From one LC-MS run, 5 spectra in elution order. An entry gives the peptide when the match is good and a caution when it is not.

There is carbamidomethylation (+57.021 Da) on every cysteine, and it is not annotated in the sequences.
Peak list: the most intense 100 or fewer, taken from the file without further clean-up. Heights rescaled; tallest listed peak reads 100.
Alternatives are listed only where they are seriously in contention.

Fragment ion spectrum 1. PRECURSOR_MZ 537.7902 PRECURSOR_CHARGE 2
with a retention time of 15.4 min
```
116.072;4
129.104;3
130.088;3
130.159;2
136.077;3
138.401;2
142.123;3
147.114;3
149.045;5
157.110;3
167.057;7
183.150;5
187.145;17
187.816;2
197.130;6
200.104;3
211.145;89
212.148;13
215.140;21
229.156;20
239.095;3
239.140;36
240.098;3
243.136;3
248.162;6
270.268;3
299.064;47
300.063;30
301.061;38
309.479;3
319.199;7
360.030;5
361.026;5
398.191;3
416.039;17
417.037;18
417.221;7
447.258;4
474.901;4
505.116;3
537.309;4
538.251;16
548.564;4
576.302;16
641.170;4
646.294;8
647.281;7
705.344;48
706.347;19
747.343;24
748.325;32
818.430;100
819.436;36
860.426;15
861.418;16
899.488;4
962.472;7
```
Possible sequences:
#1 [Acetyl]-TIIEEQATK 0.99
Molecular formula: C46H79N11O18
Assignments: 147.114 y1; 248.162 y2; 319.199 y3; 447.258 y4; 576.302 y5; 705.344 y6; 818.430 y7; 129.104 y1-H2O; 130.088 y1-NH3; 239.140 b2-H2O; 116.072 a1; 229.156 a2; 706.347 y6 M+1; 819.436 y7 M+1

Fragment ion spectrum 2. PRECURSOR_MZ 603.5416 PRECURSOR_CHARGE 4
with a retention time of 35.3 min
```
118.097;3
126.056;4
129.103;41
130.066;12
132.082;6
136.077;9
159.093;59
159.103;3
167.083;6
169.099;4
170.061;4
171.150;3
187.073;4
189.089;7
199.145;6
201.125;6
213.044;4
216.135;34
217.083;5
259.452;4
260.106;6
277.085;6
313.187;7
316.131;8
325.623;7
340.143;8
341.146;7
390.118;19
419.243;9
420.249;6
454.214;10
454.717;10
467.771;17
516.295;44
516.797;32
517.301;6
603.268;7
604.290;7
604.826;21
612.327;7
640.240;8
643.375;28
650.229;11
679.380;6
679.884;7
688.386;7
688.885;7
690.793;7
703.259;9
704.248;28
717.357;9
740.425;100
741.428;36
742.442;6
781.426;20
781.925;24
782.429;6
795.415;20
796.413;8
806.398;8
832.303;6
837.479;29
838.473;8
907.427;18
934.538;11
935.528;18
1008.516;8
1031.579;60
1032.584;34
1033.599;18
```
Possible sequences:
#1 QMM[Oxidation]ENAEWESKPPPPGWRPK 0.75
#2 QM[Oxidation]MENAEWESKPPPPGWRPK 0.10
These differ only in where the modification sits.
Assignments, assuming the first: 643.375 y5; 740.425 y6; 837.479 y7; 419.243 y7²⁺; 934.538 y8; 467.771 y8²⁺; 1031.579 y9; 516.295 y9²⁺; 688.386 y12²⁺; 781.426 y13²⁺; 260.106 b2; 650.229 b5; 690.793 b11²⁺; 129.103 y1-H2O; 679.380 y12-H2O²⁺; 390.118 b3-NH3; 703.259 b6-H2O; 704.248 b6-NH3; 832.303 b7-H2O; 189.089 internal ES-CO; 216.135 internal SK; 217.083 internal ES; 277.085 internal M[Oxidation]E; 313.187 internal SKP; 316.131 internal EW; 159.093 immonium W; 516.797 y9²⁺ M+1; 517.301 y9²⁺ M+2; 679.884 y12-H2O²⁺ M+1; 688.885 y12²⁺ M+1; 741.428 y6 M+1; 781.925 y13²⁺ M+1; 782.429 y13²⁺ M+2; 1032.584 y9 M+1

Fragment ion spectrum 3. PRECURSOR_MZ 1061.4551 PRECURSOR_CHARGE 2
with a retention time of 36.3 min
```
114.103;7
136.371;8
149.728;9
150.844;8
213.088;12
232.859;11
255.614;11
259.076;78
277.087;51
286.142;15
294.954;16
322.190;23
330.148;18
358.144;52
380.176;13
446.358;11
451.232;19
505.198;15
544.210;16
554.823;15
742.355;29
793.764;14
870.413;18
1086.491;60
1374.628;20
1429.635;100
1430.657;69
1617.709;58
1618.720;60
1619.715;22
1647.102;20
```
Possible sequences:
#1 EM[Oxidation]VEGMGGTQSEQYQEFR 0.90
Molecular formula: C87H132N24O34S2
Assignments: 322.190 y2; 451.232 y3; 742.355 y5; 870.413 y6; 1086.491 y8; 1429.635 y12; 1617.709 y14; 277.087 b2; 505.198 b4; 213.088 b2-CH4SO; 259.076 b2-H2O; 358.144 b3-H2O; 544.210 b5-H2O; 286.142 internal VEG; 1618.720 y14 M+1; 1619.715 y14 M+2

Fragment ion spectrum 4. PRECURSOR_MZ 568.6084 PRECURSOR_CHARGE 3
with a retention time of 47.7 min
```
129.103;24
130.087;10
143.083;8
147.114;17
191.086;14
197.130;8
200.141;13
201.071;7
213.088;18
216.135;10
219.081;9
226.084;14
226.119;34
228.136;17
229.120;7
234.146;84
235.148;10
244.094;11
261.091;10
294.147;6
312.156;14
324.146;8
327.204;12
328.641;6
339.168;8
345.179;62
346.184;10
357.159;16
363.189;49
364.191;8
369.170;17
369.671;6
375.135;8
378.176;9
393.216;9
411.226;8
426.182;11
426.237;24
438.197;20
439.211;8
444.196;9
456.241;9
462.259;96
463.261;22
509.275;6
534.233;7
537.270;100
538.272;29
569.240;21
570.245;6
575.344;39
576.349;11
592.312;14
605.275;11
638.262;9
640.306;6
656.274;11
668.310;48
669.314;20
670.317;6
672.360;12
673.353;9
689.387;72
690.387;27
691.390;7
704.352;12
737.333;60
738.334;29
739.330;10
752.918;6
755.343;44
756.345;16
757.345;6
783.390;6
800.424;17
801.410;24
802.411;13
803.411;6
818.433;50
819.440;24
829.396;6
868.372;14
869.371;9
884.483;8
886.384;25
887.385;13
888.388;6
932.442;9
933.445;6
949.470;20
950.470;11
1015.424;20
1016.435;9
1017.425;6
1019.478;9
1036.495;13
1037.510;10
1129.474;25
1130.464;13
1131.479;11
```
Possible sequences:
#1 VPDPQMSMENLVESK 0.70
#2 PVDPQMSMENLVESK 0.30
The peaks leave doubt about the order of one residue pair.
Assignments, assuming the first: 147.114 y1; 234.146 y2; 363.189 y3; 462.259 y4; 575.344 y5; 689.387 y6; 818.433 y7; 949.470 y8; 1036.495 y9; 197.130 b2; 312.156 b3; 537.270 b5; 668.310 b6; 755.343 b7; 886.384 b8; 1015.424 b9; 1129.474 b10; 129.103 y1-H2O; 130.087 y1-NH3; 216.135 y2-H2O; 345.179 y3-H2O; 672.360 y6-NH3; 800.424 y7-H2O; 801.410 y7-NH3; 932.442 y8-NH3; 1019.478 y9-NH3; 294.147 b3-H2O; 737.333 b7-H2O; 868.372 b8-H2O; 509.275 a5; 191.086 internal MS-CO; 200.141 internal NL-CO; 201.071 internal MS-H2O; 213.088 internal PD; 219.081 internal MS; 226.084 internal EN-H2O; 226.119 internal PQ; 228.136 internal NL; 229.120 internal VE; 244.094 internal EN; 261.091 internal ME; 327.204 internal NLV; 357.159 internal PQM; 375.135 internal MEN; 444.196 internal PQMS; 569.240 internal PDPQM; 656.274 internal PDPQMS; 235.148 y2 M+1; 346.184 y3-H2O M+1; 364.191 y3 M+1; 463.261 y4 M+1; 538.272 b5 M+1; 570.245 internal PDPQM M+1; 576.349 y5 M+1; 669.314 b6 M+1; 670.317 b6 M+2; 690.387 y6 M+1; 691.390 y6 M+2; 738.334 b7-H2O M+1; 756.345 b7 M+1; 757.345 b7 M+2; 802.411 y7-NH3 M+1; 803.411 y7-NH3 M+2; 819.440 y7 M+1; 869.371 b8-H2O M+1; 887.385 b8 M+1; 888.388 b8 M+2; 933.445 y8-NH3 M+1; 950.470 y8 M+1; 1016.435 b9 M+1

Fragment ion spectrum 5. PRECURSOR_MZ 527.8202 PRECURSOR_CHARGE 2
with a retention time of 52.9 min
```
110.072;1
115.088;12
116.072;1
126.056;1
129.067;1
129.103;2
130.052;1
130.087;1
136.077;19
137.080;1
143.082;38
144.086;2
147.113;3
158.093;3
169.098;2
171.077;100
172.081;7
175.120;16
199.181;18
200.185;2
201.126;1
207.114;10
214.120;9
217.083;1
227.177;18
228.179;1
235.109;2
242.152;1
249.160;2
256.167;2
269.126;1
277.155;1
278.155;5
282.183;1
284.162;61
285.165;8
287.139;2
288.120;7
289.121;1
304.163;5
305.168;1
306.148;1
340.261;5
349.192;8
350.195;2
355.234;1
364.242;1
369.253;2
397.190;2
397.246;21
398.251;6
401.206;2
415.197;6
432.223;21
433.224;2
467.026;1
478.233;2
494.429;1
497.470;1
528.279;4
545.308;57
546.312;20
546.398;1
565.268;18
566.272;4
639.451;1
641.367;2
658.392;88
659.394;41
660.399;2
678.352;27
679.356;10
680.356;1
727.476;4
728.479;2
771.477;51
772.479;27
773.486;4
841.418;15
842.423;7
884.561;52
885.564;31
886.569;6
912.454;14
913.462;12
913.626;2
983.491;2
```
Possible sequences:
#1 [Acetyl]-QLLLIQER 0.99
Molecular formula: C47H83N13O14
Assignments: 175.120 y1; 304.163 y2; 432.223 y3; 545.308 y4; 658.392 y5; 771.477 y6; 884.561 y7; 171.077 b1; 284.162 b2; 397.246 b3; 158.093 y1-NH3; 287.139 y2-NH3; 415.197 y3-NH3; 641.367 y5-NH3; 143.082 a1; 256.167 a2; 369.253 a3; 199.181 internal LL-CO; 227.177 internal LL; 242.152 internal IQ; 340.261 internal LLL; 355.234 internal LIQ; 144.086 a1 M+1; 172.081 b1 M+1; 200.185 internal LL-CO M+1; 228.179 internal LL M+1; 285.165 b2 M+1; 305.168 y2 M+1; 398.251 b3 M+1; 433.224 y3 M+1; 546.312 y4 M+1; 659.394 y5 M+1; 660.399 y5 M+2; 772.479 y6 M+1; 773.486 y6 M+2; 885.564 y7 M+1; 886.569 y7 M+2

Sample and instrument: Species sampled: Homo sapiens. Digestion: trypsin. Fragmentation used: HCD.